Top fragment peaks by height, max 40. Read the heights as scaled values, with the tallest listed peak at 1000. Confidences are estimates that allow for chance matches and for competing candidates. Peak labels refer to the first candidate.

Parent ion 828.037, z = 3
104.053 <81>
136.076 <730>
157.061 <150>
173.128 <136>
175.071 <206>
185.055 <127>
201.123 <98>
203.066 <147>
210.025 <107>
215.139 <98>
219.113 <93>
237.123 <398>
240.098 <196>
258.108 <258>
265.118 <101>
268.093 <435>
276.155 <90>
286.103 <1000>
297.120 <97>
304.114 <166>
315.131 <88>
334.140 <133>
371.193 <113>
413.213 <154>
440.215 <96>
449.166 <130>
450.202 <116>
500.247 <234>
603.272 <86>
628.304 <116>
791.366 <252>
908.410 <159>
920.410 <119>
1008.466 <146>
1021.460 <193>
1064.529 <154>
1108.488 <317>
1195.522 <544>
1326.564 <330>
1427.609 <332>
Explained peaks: y2 +EK at 276.155, y3 +H at 413.213, y4 +S at 500.247, y5 +Q at 628.304, y6 +Y at 791.366, y7 +E at 920.410, y8 +T at 1021.460, y9 +S at 1108.488, y10 +S at 1195.522, y11 +M at 1326.564, y12 +T at 1427.609, y16^2 at 908.410, y18^2 +SL at 1008.466, b2 +DS at 203.066, b3 +T at 304.114, b2-H2O at 185.055, b3-H2O at 286.103, b4-H2O at 449.166, a2 at 175.071, int(SL-CO) at 173.128, int(SL) at 201.123, int(TL) at 215.139, int(TY-CO) at 237.123, int(TY) at 265.118, imm(M) at 104.053, imm(Y) at 136.076
Peptide: DSTYSLSSTLTMSSTEYQSHEK (prob. 99%)
Elemental formula: C103H160N26O43S | Intensity explained: 75% | Bonds covered: 15 of 21

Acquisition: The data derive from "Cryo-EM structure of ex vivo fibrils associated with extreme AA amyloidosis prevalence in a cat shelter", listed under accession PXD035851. The sample was taken from Felis catus. Conditions of this sample: strain: domestic short hair; material: kidney; health: AA amyloidosis with renal failure; setting: animal shelter. Proteins were proteolysed with trypsin. Instrument: Q Exactive; fragmentation: HCD.